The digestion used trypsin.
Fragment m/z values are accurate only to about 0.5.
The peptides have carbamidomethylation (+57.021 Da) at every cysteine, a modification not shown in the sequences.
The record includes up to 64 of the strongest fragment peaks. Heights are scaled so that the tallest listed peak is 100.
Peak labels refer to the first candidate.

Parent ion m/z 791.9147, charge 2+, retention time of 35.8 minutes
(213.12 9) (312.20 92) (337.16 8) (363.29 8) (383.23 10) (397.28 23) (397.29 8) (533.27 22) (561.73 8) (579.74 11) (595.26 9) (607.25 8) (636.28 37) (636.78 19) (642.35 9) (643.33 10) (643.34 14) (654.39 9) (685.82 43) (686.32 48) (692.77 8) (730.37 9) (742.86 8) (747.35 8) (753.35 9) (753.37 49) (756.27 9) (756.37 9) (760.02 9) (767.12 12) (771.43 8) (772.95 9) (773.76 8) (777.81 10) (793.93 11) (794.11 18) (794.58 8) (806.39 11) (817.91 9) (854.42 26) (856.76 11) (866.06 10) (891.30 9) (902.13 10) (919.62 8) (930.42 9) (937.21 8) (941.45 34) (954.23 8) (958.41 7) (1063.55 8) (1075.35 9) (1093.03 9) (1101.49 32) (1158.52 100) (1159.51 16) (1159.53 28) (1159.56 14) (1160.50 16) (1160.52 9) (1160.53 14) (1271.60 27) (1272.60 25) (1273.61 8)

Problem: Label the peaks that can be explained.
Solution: {"y3 +STR": 363.29, "y5 +GL": 533.27, "y7 +GY": 753.37, "y8 +T": 854.42, "y9 +S": 941.45, "y10 +C": 1101.49, "y11 +G": 1158.52, "y11^2": 579.74, "y12 +I": 1271.60, "y12^2": 636.28, "y13^2 +V": 686.32, "y14^2 +L": 742.86, "b2 +VL": 213.12, "b3 +V": 312.20, "b6 +IGC": 642.35, "a4": 397.28, "y11+i": 1159.51, "y12+i": 1272.60}

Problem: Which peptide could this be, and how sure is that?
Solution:
1) VLVIGCSTGYGLSTR (confidence 99%)

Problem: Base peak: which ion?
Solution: Identity of m/z 1158.52: y11 - the last 11 residues (GCSTGYGLSTR), charge 1+.

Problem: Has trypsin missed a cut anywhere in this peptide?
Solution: Missed sites: 0.

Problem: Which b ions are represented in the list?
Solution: b2, b3 and b6.